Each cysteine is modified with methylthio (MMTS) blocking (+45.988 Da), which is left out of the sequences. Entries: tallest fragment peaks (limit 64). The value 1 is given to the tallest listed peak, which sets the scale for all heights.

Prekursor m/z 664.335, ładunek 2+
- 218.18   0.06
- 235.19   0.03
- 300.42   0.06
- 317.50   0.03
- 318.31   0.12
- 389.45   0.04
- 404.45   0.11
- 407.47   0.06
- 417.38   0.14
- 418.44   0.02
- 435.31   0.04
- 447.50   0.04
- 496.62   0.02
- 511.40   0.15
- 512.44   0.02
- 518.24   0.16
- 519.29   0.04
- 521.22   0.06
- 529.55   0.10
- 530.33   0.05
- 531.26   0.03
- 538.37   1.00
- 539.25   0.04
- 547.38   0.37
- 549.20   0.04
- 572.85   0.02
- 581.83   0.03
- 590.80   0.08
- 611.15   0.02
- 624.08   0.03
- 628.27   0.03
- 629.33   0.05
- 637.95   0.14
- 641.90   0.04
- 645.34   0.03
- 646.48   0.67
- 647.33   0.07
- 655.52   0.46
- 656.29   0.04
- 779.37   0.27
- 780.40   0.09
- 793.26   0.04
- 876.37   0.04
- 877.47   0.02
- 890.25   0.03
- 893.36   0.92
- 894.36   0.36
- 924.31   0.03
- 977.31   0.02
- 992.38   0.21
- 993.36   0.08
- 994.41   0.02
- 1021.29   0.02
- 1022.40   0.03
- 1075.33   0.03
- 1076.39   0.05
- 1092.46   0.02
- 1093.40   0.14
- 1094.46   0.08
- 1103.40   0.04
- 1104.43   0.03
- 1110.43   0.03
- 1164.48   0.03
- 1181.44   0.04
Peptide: FSTVNNFNSVAK
P(correct): 99%
PTMs: none; Elemental formula: C59H90N16O19; Explained intensity: 69%; Bonds covered: 9 of 11; Precursor neutral mass: 1326.655 Da; Stretches of unproven order: N6-F7, S9-V10
Identified fragments:
- 218.18   0.06 = y2
- 235.19   0.03 = b2
- 300.42   0.06 = ?
- 317.50   0.03 = ?
- 318.31   0.12 = b3-H2O
- 389.45   0.04 = ?
- 404.45   0.11 = y4
- 407.47   0.06 = ?
- 417.38   0.14 = b4-H2O
- 418.44   0.02 = b4-H2O 13C
- 435.31   0.04 = b4
- 447.50   0.04 = ?
- 496.62   0.02 = ?
- 511.40   0.15 = ?
- 512.44   0.02 = ?
- 518.24   0.16 = y5
- 519.29   0.04 = y5 13C
- 521.22   0.06 = a5
- 529.55   0.10 = ?
- 530.33   0.05 = ?
- 531.26   0.03 = ?
- 538.37   1.00 = y10-H2O++
- 539.25   0.04 = ?
- 547.38   0.37 = y10++
- 549.20   0.04 = b5
- 572.85   0.02 = ?
- 581.83   0.03 = ?
- 590.80   0.08 = y11++
- 611.15   0.02 = ?
- 624.08   0.03 = ?
- 628.27   0.03 = ?
- 629.33   0.05 = ?
- 637.95   0.14 = ?
- 641.90   0.04 = ?
- 645.34   0.03 = b6-H2O
- 646.48   0.67 = ?
- 647.33   0.07 = ?
- 655.52   0.46 = precursor-H2O++
- 656.29   0.04 = ?
- 779.37   0.27 = y7
- 780.40   0.09 = y7 13C
- 793.26   0.04 = b7-NH3
- 876.37   0.04 = y8-NH3
- 877.47   0.02 = y8-NH3 13C
- 890.25   0.03 = ?
- 893.36   0.92 = y8
- 894.36   0.36 = y8 13C
- 924.31   0.03 = b8
- 977.31   0.02 = ?
- 992.38   0.21 = y9
- 993.36   0.08 = ?
- 994.41   0.02 = ?
- 1021.29   0.02 = ?
- 1022.40   0.03 = ?
- 1075.33   0.03 = ?
- 1076.39   0.05 = ?
- 1092.46   0.02 = b10-H2O
- 1093.40   0.14 = y10 or b10-NH3
- 1094.46   0.08 = ?
- 1103.40   0.04 = ?
- 1104.43   0.03 = ?
- 1110.43   0.03 = b10
- 1164.48   0.03 = b11-NH3
- 1181.44   0.04 = b11

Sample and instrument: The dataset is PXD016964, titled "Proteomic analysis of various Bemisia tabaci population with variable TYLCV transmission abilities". Sample from Bemisia tabaci. Experimental condition: material: whole adult insects; medium: cotton seedlings. Peptides were generated by digestion with trypsin. Acquired on LTQ Orbitrap Velos. Fragment tolerance: 0.5 m/z.